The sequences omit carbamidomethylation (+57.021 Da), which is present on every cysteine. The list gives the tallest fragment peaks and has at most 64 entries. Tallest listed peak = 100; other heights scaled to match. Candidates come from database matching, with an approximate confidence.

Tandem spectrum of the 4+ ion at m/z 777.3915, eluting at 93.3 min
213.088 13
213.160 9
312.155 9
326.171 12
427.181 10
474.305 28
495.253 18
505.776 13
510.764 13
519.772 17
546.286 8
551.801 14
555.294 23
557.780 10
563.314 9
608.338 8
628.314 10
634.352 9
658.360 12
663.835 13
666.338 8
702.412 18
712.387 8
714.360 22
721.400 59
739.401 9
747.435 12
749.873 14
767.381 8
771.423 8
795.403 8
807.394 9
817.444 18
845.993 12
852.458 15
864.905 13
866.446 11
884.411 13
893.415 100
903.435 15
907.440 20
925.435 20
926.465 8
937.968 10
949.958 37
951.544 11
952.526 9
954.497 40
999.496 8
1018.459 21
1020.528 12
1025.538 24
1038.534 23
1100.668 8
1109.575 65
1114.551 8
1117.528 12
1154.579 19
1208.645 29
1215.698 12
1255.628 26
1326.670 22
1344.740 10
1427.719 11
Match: AWSLHATGTLAVLGDDATATEAHDLDSVLR
Chance of being right: 99%
Elemental formula: C134H212N38O47
Calculated mass: 3105.5367 Da
Precursor error: +0.1 ppm
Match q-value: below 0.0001
Protein: Non-ribosomal peptide synthase/polyketide synthase (MXAN_4299, Q1D4E9)
Residues: 2155-2184
Organism: Myxococcus xanthus
Neutral mass: 3105.537 Da
Marked peaks:
213.088 13 unknown
213.160 9 internal VL
312.155 9 unknown
326.171 12 unknown
427.181 10 unknown
474.305 28 y4
495.253 18 unknown
505.776 13 unknown
510.764 13 b10-H2O^2+
519.772 17 b10^2+
546.286 8 b11-H2O^2+
551.801 14 unknown
555.294 23 b11^2+
557.780 10 unknown
563.314 9 unknown
608.338 8 unknown
628.314 10 y11^2+
634.352 9 unknown
658.360 12 unknown
663.835 13 y12^2+
666.338 8 b6
702.412 18 y6
712.387 8 unknown
714.360 22 y13^2+
721.400 59 unknown
739.401 9 unknown
747.435 12 unknown
749.873 14 y14^2+
767.381 8 b7
771.423 8 unknown
795.403 8 unknown
807.394 9 y15^2+
817.444 18 y7
845.993 12 unknown
852.458 15 unknown
864.905 13 y16^2+
866.446 11 unknown
884.411 13 y17-H2O^2+
893.415 100 y17^2+
903.435 15 unknown
907.440 20 b27^3+
925.435 20 unknown
926.465 8 b19^2+
937.968 10 unknown
949.958 37 y18^2+
951.544 11 unknown
952.526 9 unknown
954.497 40 y8
999.496 8 y19^2+
1018.459 21 unknown
1020.528 12 b10-H2O
1025.538 24 y9
1038.534 23 b10
1100.668 8 unknown
1109.575 65 b11
1114.551 8 unknown
1117.528 12 unknown
1154.579 19 y10
1208.645 29 b12
1215.698 12 unknown
1255.628 26 y11
1326.670 22 y12
1344.740 10 unknown
1427.719 11 y13

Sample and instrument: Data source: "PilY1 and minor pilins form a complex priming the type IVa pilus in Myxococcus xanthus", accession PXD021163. This sample is of Myxococcus xanthus DK 1622 origin. Conditions of this sample: strain: DK1622 derivative. For digestion, trypsin was used. Spectrometer: Q Exactive.